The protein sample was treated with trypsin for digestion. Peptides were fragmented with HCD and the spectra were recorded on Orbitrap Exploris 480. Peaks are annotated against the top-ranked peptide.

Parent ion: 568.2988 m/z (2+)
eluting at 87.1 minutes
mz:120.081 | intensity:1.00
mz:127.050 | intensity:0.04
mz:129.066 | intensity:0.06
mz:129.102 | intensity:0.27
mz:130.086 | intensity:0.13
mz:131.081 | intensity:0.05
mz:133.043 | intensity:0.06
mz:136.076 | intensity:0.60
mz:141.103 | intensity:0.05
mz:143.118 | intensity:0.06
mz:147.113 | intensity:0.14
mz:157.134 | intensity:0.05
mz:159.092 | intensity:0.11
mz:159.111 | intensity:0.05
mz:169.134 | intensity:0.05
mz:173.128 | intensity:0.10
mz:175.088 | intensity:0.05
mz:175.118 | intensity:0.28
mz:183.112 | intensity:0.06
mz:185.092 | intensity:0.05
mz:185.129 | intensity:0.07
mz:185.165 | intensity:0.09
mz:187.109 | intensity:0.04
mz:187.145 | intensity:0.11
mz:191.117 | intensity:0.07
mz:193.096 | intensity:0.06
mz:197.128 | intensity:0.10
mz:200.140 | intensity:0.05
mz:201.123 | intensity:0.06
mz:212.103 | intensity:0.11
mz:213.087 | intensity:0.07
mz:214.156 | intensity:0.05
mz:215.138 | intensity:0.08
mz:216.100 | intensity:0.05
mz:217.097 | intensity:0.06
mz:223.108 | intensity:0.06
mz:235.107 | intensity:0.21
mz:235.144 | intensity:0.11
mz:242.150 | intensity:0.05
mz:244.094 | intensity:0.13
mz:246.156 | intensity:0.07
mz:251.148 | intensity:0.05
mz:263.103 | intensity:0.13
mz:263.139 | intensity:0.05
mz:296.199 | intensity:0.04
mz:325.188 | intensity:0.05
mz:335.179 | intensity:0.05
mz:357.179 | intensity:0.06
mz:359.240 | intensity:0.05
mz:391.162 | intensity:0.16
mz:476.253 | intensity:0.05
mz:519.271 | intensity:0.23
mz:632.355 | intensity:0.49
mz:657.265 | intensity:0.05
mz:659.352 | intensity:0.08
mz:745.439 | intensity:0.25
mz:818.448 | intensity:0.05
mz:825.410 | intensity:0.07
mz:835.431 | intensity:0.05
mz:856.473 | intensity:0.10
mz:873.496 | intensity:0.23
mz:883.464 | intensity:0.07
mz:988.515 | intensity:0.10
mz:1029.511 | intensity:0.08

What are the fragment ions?
m/z 175.118: y1 +R
m/z 246.156: y2 +A
m/z 359.240: y3 +L
m/z 519.271: y4 +C[+57.0215]
m/z 632.355: y5 +L
m/z 745.439: y6 +I
m/z 873.496: y7 +Q
m/z 988.515: y8 +D
m/z 263.103: b2 +FD
m/z 391.162: b3 +Q
m/z 856.473: y7-NH3
m/z 235.107: a2
m/z 157.134: int LA-CO
m/z 185.129: int LA
m/z 214.156: int QI-CO
m/z 216.100: int DQ-CO
m/z 242.150: int QI
m/z 244.094: int DQ
m/z 357.179: int DQI
m/z 120.081: F immonium
m/z 133.043: C(cam) immonium

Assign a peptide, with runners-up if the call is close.
FDQILC[+57.0215]LAR
Confidence: confident, 99%
Not ruled out: none

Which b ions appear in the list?
b2 and b3.

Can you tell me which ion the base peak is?
The signal at m/z 120.081 is annotated F immonium: the immonium ion of phenylalanine.

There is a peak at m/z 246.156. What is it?
The identity of the m/z 246.156 peak is y2: the last 2 residues (AR), charge 1+.

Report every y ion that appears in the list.
y1, y2, y3, y4, y5, y6, y7 and y8.